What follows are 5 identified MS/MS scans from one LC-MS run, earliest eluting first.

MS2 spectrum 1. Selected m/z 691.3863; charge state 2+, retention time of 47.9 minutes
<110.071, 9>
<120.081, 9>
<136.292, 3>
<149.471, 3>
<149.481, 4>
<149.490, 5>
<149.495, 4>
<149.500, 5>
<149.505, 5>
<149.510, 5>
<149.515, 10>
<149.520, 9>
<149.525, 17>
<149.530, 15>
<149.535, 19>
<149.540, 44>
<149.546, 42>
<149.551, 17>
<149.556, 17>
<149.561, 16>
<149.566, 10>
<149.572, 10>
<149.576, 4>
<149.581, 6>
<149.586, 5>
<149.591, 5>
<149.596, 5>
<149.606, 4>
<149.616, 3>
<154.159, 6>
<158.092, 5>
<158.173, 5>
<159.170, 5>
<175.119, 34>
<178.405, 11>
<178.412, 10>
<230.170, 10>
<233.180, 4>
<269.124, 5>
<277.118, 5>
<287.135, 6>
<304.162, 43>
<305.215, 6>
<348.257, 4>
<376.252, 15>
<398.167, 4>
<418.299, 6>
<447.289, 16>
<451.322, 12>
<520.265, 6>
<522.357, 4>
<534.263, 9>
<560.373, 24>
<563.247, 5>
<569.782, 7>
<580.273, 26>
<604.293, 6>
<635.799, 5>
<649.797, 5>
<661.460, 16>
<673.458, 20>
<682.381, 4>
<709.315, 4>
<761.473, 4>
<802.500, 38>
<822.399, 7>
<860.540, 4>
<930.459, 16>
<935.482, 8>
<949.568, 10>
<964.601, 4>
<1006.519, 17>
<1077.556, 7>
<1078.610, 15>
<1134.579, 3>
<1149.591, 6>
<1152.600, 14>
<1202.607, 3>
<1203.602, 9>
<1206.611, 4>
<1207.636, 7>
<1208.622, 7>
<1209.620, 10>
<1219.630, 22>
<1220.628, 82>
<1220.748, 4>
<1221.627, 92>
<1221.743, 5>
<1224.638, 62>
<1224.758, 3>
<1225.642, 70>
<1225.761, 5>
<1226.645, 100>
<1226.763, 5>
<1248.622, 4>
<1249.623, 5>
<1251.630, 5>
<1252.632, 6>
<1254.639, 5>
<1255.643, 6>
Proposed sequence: [TMTpro]-AALLEFEER
Reliability: secure
PTMs: a TMTpro tag on the N-terminus | Error: +0.5 ppm | Intensity explained: 24% | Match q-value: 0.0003 | Neutral mass: 1380.758 Da
Marked peaks: 175.119 is y1+ | 304.162 is y2+ | 580.273 is y4+ | 709.315 is y5+ | 822.399 is y6+ | 935.482 is y7+ | 1006.519 is y8+ | 376.252 is b1+ | 447.289 is b2+ | 560.373 is b3+ | 673.458 is b4+ | 802.500 is b5+ | 949.568 is b6+ | 1078.610 is b7+ | 158.092 is y1-NH3+ | 287.135 is y2-NH3+ | 563.247 is y4-NH3+ | 348.257 is a1+ | 682.381 is p-H2O++ | 120.081 is imm F | 305.215 is whole tag

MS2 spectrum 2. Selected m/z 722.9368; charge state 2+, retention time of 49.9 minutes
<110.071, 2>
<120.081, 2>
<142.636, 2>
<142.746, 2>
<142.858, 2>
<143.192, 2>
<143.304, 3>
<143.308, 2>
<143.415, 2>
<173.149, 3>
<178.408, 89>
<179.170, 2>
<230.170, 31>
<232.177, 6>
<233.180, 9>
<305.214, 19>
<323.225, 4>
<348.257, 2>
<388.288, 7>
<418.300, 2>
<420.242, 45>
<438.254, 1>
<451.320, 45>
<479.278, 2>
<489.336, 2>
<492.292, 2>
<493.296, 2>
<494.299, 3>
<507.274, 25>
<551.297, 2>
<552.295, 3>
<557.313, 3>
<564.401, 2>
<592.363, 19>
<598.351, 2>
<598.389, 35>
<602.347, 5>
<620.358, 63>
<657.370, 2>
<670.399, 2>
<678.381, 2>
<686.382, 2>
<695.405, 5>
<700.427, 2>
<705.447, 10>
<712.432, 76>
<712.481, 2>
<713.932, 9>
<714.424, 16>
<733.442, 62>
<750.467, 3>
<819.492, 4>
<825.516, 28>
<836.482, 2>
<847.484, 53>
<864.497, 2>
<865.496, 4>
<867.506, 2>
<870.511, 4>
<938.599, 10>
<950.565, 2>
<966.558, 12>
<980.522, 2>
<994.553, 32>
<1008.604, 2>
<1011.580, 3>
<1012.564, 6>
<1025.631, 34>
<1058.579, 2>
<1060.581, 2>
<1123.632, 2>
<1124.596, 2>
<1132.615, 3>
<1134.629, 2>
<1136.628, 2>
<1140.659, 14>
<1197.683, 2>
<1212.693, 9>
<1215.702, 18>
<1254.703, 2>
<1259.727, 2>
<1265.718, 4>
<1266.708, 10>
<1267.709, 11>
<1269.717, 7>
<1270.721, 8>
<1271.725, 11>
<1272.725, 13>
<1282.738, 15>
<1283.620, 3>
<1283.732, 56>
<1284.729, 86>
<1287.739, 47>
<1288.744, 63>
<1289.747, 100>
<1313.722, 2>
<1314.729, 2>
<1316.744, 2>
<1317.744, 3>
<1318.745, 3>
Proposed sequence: [TMTpro]-DSLINFK[TMTpro]
Reliability: secure
PTMs: a TMTpro tag on the N-terminus and a TMTpro tag on K7 | Error: +0.5 ppm | Intensity explained: 45% | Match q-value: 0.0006 | Neutral mass: 1443.859 Da
Marked peaks: 451.320 is y1+ | 598.389 is y2+ | 712.432 is y3+ | 825.516 is y4+ | 938.599 is y5+ | 1025.631 is y6+ | 420.242 is b1+ | 507.274 is b2+ | 620.358 is b3+ | 733.442 is b4+ | 847.484 is b5+ | 994.553 is b6+ | 695.405 is y3-NH3+ | 1008.604 is y6-NH3+ | 602.347 is b3-H2O+ | 479.278 is a2+ | 592.363 is a3+ | 705.447 is a4+ | 819.492 is a5+ | 966.558 is a6+ | 713.932 is p-H2O++ | 714.424 is p-NH3++ | 120.081 is imm F | 305.214 is whole tag

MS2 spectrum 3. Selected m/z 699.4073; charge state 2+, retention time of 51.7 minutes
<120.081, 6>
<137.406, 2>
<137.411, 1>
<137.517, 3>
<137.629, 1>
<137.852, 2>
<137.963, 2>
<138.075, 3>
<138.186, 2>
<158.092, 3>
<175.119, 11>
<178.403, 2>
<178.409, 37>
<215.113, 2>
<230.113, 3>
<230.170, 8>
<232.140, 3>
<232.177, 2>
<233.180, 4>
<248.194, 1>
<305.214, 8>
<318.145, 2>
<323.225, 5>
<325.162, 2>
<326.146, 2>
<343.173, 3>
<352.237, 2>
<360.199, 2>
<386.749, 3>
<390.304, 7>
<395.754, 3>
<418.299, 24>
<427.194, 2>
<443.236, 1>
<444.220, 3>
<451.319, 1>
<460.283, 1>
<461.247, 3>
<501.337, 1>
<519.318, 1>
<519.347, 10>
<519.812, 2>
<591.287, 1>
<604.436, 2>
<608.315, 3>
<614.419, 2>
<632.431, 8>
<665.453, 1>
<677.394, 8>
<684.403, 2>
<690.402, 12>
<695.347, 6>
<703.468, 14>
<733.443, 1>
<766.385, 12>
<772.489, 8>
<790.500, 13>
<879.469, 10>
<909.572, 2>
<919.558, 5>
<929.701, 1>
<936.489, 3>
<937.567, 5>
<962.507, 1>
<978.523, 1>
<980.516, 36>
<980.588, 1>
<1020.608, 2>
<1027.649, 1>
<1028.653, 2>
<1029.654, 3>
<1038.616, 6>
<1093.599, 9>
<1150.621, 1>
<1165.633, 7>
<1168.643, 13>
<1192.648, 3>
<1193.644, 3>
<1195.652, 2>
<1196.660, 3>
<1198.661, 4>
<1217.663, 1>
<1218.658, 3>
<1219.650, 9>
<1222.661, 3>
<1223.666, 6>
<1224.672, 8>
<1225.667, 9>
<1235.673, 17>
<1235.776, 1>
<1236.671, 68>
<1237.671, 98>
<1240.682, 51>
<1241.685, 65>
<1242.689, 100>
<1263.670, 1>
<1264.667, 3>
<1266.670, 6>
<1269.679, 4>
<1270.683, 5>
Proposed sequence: [TMTpro]-LTLASFTQGR
Reliability: secure
PTMs: a TMTpro tag on the N-terminus | Error: +0.1 ppm | Intensity explained: 27% | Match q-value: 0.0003 | Neutral mass: 1396.800 Da
Marked peaks: 175.119 is y1+ | 232.140 is y2+ | 360.199 is y3+ | 461.247 is y4+ | 608.315 is y5+ | 695.347 is y6+ | 766.385 is y7+ | 879.469 is y8+ | 980.516 is y9+ | 418.299 is b1+ | 519.347 is b2+ | 632.431 is b3+ | 703.468 is b4+ | 790.500 is b5+ | 937.567 is b6+ | 1038.616 is b7+ | 158.092 is y1-NH3+ | 215.113 is y2-NH3+ | 343.173 is y3-NH3+ | 443.236 is y4-H2O+ | 444.220 is y4-NH3+ | 591.287 is y5-NH3+ | 962.507 is y9-H2O+ | 501.337 is b2-H2O+ | 614.419 is b3-H2O+ | 772.489 is b5-H2O+ | 919.558 is b6-H2O+ | 1020.608 is b7-H2O+ | 390.304 is a1+ | 604.436 is a3+ | 909.572 is a6+ | 690.402 is p-H2O++ | 120.081 is imm F | 305.214 is whole tag

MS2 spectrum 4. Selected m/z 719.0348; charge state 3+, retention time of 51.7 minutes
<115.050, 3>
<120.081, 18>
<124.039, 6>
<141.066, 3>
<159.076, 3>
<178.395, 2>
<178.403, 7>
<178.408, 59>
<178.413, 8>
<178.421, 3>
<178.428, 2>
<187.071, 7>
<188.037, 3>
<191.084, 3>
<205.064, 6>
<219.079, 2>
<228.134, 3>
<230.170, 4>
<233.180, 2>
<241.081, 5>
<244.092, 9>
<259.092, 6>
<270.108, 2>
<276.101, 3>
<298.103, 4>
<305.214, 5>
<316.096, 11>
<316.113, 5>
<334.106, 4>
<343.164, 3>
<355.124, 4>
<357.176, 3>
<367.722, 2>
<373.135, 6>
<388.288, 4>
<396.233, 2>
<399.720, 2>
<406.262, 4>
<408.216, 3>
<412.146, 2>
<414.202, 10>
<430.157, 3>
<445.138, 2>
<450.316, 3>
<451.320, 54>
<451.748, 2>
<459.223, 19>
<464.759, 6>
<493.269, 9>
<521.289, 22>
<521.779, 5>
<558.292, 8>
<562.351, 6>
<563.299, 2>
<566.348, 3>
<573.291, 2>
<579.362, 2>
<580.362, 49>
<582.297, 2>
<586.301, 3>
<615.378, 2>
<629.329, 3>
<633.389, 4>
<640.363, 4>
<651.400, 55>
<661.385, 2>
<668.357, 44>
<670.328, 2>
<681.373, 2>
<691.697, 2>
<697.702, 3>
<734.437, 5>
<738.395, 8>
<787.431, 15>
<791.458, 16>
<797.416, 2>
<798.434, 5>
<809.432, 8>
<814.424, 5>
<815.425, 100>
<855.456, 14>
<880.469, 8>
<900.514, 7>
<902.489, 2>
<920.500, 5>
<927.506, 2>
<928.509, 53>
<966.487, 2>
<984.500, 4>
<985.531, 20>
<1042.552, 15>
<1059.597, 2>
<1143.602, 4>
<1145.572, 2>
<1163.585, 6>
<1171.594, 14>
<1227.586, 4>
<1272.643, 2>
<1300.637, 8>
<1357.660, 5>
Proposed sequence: [TMTpro]-TDFFIGGEEGM[Oxidation]AEK[TMTpro]
Reliability: secure
PTMs: a TMTpro tag on the N-terminus, oxidation on M11 and a TMTpro tag on K14 | Error: +1.2 ppm | Intensity explained: 73% | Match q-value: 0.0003 | Neutral mass: 2154.083 Da
Marked peaks: 451.320 is y1+ | 580.362 is y2+ | 651.400 is y3+ | 798.434 is y4+ | 399.720 is y4++ | 855.456 is y5+ | 984.500 is y6+ | 1227.586 is y9+ | 406.262 is b1+ | 521.289 is b2+ | 668.357 is b3+ | 815.425 is b4+ | 928.509 is b5+ | 985.531 is b6+ | 1042.552 is b7+ | 1171.594 is b8+ | 1300.637 is b9+ | 1357.660 is b10+ | 562.351 is y2-H2O+ | 633.389 is y3-H2O+ | 734.437 is y4-CH4SO+ | 367.722 is y4-CH4SO++ | 791.458 is y5-CH4SO+ | 920.500 is y6-CH4SO+ | 966.487 is y6-H2O+ | 1163.585 is y9-CH4SO+ | 797.416 is b4-H2O+ | 640.363 is a3+ | 787.431 is a4+ | 900.514 is a5+ | 1143.602 is a8+ | 1272.643 is a9+ | 697.702 is p-CH4SO+++ | 115.050 is int(GG) | 159.076 is int(GE-CO) | 187.071 is int(GE) | 191.084 is int(M[Oxidation]A-CO) | 205.064 is int(GM[Oxidation]) | 219.079 is int(M[Oxidation]A) | 228.134 is int(IGG) | 241.081 is int(EE-H2O) | 244.092 is int(GGE) | 259.092 is int(EE) | 276.101 is int(GM[Oxidation]A) | 298.103 is int(GEE-H2O) | 316.096 is int(EGM[Oxidation]-H2O) | 316.113 is int(GEE) | 334.106 is int(EGM[Oxidation]) | 357.176 is int(IGGE) | 373.135 is int(GGEE) | 120.081 is imm F | 305.214 is whole tag

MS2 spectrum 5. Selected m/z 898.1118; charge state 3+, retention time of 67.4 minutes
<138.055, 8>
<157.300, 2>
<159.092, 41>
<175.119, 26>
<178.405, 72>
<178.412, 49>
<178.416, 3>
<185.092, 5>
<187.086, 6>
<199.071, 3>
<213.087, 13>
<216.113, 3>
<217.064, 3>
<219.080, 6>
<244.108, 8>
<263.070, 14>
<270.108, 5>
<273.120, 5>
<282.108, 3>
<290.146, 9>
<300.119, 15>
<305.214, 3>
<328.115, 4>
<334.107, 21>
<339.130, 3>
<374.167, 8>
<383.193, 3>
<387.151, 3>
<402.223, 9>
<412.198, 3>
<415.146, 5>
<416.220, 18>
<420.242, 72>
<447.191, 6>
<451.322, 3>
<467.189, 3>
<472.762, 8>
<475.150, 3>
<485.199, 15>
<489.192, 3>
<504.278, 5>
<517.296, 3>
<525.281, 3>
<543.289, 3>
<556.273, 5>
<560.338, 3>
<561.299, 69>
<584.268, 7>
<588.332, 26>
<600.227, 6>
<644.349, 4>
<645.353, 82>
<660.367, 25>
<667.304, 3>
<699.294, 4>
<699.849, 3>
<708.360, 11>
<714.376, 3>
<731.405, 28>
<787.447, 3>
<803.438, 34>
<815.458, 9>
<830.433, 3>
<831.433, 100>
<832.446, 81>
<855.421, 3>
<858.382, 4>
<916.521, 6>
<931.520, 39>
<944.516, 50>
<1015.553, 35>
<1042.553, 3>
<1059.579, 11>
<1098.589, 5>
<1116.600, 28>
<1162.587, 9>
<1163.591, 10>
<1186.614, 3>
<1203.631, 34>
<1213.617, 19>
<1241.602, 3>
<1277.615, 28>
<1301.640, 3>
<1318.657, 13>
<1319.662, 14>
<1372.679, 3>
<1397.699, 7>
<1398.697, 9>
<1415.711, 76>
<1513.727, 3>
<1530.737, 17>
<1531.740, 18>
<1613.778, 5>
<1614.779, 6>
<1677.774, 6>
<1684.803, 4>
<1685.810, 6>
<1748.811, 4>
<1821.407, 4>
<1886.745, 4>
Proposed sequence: [TMTpro]-DPAGWLAM[Oxidation]DPDSGQVTAVGTLDR
Reliability: secure
PTMs: a TMTpro tag on the N-terminus and oxidation on M8 | Error: +0.0 ppm | Intensity explained: 82% | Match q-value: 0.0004 | Neutral mass: 2691.314 Da
Marked peaks: 175.119 is y1+ | 290.146 is y2+ | 504.278 is y4+ | 561.299 is y5+ | 660.367 is y6+ | 731.405 is y7+ | 832.446 is y8+ | 931.520 is y9+ | 1059.579 is y10+ | 1116.600 is y11+ | 1203.631 is y12+ | 1318.657 is y13+ | 1415.711 is y14+ | 708.360 is y14++ | 1530.737 is y15+ | 1677.774 is y16+ | 1748.811 is y17+ | 420.242 is b1+ | 517.296 is b2+ | 588.332 is b3+ | 645.353 is b4+ | 831.433 is b5+ | 944.516 is b6+ | 1015.553 is b7+ | 1162.587 is b8+ | 1277.615 is b9+ | 273.120 is y2-NH3+ | 543.289 is y5-H2O+ | 714.376 is y7-NH3+ | 1042.553 is y10-NH3+ | 1098.589 is y11-H2O+ | 1186.614 is y12-NH3+ | 1301.640 is y13-NH3+ | 1397.699 is y14-H2O+ | 1398.697 is y14-NH3+ | 699.849 is y14-NH3++ | 1613.778 is y16-CH4SO+ | 1684.803 is y17-CH4SO+ | 1213.617 is b9-CH4SO+ | 560.338 is a3+ | 803.438 is a5+ | 916.521 is a6+ | 185.092 is int(DP-CO) | 213.087 is int(DP) | 216.113 is int(GW-CO) | 219.080 is int(AM[Oxidation]) | 244.108 is int(GW) | 263.070 is int(M[Oxidation]D) | 282.108 is int(PDS-H2O) | 300.119 is int(PDS) | 328.115 is int(DPD) | 334.107 is int(AM[Oxidation]D) | 412.198 is int(PAGW) | 415.146 is int(DPDS) | 447.191 is int(LAM[Oxidation]D) | 475.150 is int(M[Oxidation]DPD) | 485.199 is int(PDSGQ) | 525.281 is int(PAGWL) | 584.268 is int(PDSGQV) | 159.092 is imm W | 305.214 is whole tag | 1163.591 is b8+ isotope | 1319.662 is y13+ isotope | 1531.740 is y15+ isotope | 1614.779 is y16-CH4SO+ isotope | 1685.810 is y17-CH4SO+ isotope

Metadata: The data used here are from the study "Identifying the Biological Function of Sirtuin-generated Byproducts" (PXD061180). Material from Homo sapiens was analysed. The digest was prepared with trypsin. Instrument used: Orbitrap Fusion Lumos. Fragmentation used: HCD.